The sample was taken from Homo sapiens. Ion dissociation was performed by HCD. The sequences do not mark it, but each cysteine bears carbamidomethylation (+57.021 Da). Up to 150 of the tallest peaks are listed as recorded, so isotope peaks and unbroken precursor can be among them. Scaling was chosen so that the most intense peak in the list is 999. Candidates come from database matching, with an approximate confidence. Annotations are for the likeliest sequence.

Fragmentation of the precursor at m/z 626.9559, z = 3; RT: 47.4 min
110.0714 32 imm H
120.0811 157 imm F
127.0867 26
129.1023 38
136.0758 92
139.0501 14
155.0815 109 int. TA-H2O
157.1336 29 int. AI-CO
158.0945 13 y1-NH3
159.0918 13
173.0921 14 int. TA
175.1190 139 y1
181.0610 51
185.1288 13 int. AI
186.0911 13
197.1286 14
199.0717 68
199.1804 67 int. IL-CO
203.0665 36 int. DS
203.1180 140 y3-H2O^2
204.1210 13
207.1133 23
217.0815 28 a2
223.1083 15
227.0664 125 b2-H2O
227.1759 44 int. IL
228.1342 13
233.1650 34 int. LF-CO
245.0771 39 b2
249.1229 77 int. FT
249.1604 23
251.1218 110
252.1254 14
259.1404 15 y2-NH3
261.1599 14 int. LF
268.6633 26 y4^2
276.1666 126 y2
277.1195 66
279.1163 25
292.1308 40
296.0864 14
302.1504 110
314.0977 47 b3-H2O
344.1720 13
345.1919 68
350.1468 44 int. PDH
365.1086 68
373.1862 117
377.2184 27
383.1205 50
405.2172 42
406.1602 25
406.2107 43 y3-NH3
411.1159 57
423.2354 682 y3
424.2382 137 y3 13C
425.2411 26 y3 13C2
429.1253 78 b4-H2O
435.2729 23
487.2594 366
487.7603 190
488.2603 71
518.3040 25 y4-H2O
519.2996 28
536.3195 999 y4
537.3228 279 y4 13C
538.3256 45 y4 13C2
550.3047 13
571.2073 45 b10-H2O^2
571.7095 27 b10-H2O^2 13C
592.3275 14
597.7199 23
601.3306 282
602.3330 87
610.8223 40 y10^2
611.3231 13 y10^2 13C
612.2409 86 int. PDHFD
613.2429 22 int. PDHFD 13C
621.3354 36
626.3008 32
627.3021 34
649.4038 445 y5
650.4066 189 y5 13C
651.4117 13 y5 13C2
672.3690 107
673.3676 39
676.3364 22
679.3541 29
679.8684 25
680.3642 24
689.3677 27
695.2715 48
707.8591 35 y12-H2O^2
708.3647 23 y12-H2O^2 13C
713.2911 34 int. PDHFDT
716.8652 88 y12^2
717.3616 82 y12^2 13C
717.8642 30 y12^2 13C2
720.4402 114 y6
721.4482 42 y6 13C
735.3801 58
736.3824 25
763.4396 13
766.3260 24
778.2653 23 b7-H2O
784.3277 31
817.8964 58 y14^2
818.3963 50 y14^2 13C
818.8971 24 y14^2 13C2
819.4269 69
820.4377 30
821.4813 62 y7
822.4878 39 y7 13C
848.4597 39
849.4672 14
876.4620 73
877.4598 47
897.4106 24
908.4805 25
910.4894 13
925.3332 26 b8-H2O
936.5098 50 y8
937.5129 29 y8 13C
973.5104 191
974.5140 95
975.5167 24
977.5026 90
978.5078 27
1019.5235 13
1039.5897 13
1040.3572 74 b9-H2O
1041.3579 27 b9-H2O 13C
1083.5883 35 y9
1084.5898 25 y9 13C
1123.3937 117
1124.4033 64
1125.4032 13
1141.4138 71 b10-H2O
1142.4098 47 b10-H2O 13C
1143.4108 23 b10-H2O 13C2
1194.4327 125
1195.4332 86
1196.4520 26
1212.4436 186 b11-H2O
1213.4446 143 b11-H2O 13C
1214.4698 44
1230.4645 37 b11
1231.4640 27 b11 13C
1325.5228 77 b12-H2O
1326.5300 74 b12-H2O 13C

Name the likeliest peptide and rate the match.
* EDSDPDHFDTAILFTR, 99%

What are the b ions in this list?
b2 and b11.

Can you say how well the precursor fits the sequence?
Referenced to the computed m/z of 626.9550, the error is +1.4 ppm.

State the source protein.
A disintegrin and metalloproteinase with thrombospondin motifs 4 (ADAMTS4, O75173), residues 303 to 318.